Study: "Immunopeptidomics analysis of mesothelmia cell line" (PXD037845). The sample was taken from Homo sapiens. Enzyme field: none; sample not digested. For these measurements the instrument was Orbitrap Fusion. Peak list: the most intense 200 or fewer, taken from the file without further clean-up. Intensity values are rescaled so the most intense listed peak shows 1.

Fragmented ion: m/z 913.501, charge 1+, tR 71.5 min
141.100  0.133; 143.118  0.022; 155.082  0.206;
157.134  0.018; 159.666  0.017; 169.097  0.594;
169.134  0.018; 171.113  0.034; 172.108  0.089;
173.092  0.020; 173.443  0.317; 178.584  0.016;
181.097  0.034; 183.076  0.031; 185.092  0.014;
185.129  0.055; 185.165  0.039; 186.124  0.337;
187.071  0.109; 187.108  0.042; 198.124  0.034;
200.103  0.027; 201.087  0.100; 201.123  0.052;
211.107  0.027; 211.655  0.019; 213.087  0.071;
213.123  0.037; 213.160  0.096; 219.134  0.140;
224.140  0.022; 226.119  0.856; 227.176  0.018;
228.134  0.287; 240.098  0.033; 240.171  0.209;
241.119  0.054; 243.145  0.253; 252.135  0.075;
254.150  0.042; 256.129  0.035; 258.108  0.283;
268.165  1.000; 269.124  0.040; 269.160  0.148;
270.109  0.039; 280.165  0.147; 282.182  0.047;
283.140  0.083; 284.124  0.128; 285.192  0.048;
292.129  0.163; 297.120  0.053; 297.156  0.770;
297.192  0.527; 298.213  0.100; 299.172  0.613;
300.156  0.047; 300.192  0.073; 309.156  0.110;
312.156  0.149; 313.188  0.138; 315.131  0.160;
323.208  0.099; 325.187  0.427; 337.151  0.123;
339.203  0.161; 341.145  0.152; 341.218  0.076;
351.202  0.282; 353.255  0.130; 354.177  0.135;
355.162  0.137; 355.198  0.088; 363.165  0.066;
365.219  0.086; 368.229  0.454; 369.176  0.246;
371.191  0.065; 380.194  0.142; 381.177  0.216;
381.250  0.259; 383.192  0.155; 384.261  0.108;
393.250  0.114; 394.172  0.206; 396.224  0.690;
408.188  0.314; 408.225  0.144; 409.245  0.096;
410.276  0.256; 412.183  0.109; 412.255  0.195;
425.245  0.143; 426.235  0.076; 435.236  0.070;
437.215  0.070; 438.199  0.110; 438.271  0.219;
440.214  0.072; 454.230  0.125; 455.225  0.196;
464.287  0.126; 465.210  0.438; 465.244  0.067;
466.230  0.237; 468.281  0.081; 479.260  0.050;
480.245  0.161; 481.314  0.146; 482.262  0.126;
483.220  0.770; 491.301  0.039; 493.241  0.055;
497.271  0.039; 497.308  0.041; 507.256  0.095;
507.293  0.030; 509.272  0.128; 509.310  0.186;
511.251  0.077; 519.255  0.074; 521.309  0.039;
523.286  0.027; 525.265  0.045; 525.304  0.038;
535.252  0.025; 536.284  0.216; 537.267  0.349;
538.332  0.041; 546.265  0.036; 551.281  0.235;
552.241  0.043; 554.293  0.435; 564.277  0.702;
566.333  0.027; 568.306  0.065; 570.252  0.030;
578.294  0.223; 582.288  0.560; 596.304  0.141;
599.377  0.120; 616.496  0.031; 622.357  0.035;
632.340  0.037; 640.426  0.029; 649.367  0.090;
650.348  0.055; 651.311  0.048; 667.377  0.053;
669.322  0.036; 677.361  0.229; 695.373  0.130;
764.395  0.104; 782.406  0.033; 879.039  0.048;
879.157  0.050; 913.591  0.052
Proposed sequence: GEAGPAVLSI
Reliability: high, 99%
Mods: none
Explained intensity: 20%
Bonds covered: 8 of 9
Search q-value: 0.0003
From protein: Laminin subunit alpha-5 (LAMA5, O15230)
Protein positions: 2811-2820
Neutral mass: 912.494 Da
Order not fixed by the main ion series: G1-E2
Fragment assignments: 187.071 (b2), 201.123 (y2-H2O), 219.134 (y2), 258.108 (b3), 315.131 (b4), 394.172 (b5-H2O), 412.183 (b5), 455.225 (a6), 465.210 (b6-H2O), 483.220 (b6), 554.293 (a7), 564.277 (b7-H2O), 582.288 (b7), 599.377 (y6), 667.377 (a8), 677.361 (b8-H2O), 695.373 (b8), 764.395 (b9-H2O), 782.406 (b9)